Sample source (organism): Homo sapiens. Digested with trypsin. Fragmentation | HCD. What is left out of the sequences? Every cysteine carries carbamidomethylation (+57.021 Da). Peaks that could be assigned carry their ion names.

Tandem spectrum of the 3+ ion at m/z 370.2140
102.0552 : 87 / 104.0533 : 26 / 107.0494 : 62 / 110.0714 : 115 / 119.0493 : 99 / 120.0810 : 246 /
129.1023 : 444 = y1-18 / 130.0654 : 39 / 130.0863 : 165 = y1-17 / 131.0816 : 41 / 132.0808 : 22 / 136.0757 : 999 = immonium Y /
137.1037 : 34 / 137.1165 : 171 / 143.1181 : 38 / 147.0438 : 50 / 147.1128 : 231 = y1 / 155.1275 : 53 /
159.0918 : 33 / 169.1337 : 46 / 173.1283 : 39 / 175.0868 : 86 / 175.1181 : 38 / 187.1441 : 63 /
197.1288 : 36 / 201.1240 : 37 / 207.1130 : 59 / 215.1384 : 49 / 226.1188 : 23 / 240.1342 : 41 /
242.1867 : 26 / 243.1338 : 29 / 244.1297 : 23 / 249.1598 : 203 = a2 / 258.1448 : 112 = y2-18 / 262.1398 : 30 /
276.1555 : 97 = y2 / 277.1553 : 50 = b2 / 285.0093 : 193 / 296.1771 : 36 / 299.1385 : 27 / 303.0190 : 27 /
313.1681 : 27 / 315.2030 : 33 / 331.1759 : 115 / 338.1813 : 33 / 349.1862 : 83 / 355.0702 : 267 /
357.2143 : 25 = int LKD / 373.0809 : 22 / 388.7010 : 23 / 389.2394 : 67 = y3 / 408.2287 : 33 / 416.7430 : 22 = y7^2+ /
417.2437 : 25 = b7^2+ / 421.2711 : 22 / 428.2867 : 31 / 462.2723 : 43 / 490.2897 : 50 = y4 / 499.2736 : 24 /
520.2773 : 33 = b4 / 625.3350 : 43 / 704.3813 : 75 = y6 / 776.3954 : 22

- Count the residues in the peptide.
  It has 9 residues.

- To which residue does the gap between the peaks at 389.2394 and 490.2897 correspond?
  Gap 101.0503: threonine (T), residue mass 101.0477.

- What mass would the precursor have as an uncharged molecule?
  With 1.00728 as the proton mass, (m/z − 1.00728) × 3 = 1107.620 Da.

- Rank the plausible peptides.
  YLKDVTLQ(+0.98)K, almost certain, 99%

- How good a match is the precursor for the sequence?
  Theoretical m/z = 370.2131, thus error = +2.3 ppm.

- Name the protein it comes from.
  Large ribosomal subunit protein uL22 (RPL17, P18621), residues 47 to 55.

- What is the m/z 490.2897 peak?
  That's y4 at m/z 490.2897, in other words the last 4 residues (TLQK), charge 1+.

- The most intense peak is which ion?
  The peak at m/z 136.0757 is the ion immonium Y, which here means the immonium ion of tyrosine.